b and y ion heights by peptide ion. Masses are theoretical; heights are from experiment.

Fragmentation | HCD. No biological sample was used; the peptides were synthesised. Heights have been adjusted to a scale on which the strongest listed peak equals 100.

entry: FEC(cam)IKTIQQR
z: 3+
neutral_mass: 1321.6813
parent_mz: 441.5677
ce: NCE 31
mz: [175.1190, 277.1183, 303.1775, 339.6676, 387.2350, 431.2361, 437.1489, 443.7771, 523.7924, 544.3202, 588.3137, 645.3679, 773.4628, 779.3756, 886.5469]
intensity: [30, 18, 11, 2, 24, 33, 8, 12, 100, 22, 64, 59, 44, 3, 7]
assignment: ["y1", "b2", "y2", "b5^2", "y6^2", "y3", "b3", "y7^2", "y8^2", "y4", "y9^2", "y5", "y6", "b6", "y7"]

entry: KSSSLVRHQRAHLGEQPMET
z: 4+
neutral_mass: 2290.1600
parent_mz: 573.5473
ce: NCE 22
mz: [120.0655, 249.1081, 477.2014, 605.6626, 638.0135, 681.6937, 724.7079, 843.9610, 907.9902]
intensity: [16, 5, 5, 100, 19, 41, 45, 2, 7]
assignment: ["y1", "y2", "y4", "b16^3", "b17^3", "b18^3", "b19^3", "b15^2", "b16^2"]

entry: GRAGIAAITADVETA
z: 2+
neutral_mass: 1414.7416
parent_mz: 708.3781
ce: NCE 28
mz: [191.1026, 320.1452, 406.2429, 455.2725, 499.2749, 548.8091, 597.3467, 613.3304, 663.8542, 710.4308, 811.4785, 882.5156, 997.5425, 1096.6110, 1225.6536]
intensity: [83, 21, 13, 33, 75, 46, 16, 20, 55, 83, 26, 28, 100, 60, 70]
assignment: ["y2", "y3", "b9^2", "b5", "b11^2", "b12^2", "b7", "b13^2", "b14^2", "b8", "b9", "b10", "b11", "b12", "b13"]

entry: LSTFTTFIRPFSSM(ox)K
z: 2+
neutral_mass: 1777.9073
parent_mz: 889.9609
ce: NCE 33
mz: [147.1128, 201.1234, 294.1482, 302.1711, 615.3210, 712.3334, 739.3790, 789.9029, 833.4189, 868.4346, 981.5186, 1067.5884, 1128.5870, 1229.6348, 1330.6824, 1477.7509]
intensity: [68, 48, 36, 37, 43, 68, 29, 42, 49, 78, 49, 59, 50, 94, 100, 37]
assignment: ["y1", "b2", "y2", "b3", "y10^2", "y6", "y12^2", "y13^2", "y14^2", "y7", "y8", "b9", "y9", "y10", "y11", "y12"]

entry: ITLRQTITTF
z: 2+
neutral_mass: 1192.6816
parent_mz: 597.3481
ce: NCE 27
mz: [166.0863, 215.1390, 267.1339, 357.2189, 368.1816, 413.7609, 464.2847, 484.3242, 514.8086, 612.3828, 713.4304, 826.5145, 866.4730, 927.5622, 979.5571, 1028.6099, 1080.6047]
intensity: [62, 12, 78, 9, 16, 5, 15, 5, 3, 4, 31, 100, 6, 89, 12, 28, 8]
assignment: ["y1", "b2", "y2", "b6^2", "y3", "b7^2", "b8^2", "b4", "b9^2", "b5", "b6", "b7", "y7", "b8", "y8", "b9", "y9"]

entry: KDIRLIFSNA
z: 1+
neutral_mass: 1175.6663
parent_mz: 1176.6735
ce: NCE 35
mz: [204.0979, 244.1292, 291.1299, 357.2133, 438.1983, 513.3143, 551.2824, 626.3984, 739.4825, 820.4676, 886.5509, 933.5516, 973.5829, 1048.5786, 1087.6259]
intensity: [1, 1, 1, 1, 1, 5, 1, 2, 1, 1, 1, 100, 1, 1, 2]
assignment: ["y2", "b2", "y3", "b3", "y4", "b4", "y5", "b5", "b6", "y7", "b7", "y8", "b8", "y9", "b9"]

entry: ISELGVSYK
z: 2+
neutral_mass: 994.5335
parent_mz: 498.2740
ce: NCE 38
mz: [147.1128, 201.1234, 310.1761, 397.2082, 398.2160, 553.2980, 666.3821, 795.4247, 882.4567]
intensity: [100, 60, 28, 84, 14, 55, 41, 18, 63]
assignment: ["y1", "b2", "y2", "y3", "y7^2", "y5", "y6", "y7", "y8"]

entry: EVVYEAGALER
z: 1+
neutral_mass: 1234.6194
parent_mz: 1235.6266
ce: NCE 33
mz: [175.1190, 229.1183, 328.1867, 545.3042, 616.3413, 620.2926, 819.3883, 908.4472, 1106.5841]
intensity: [94, 15, 14, 15, 100, 9, 24, 10, 29]
assignment: ["y1", "b2", "b3", "y5", "y6", "b5", "b8", "y8", "y10"]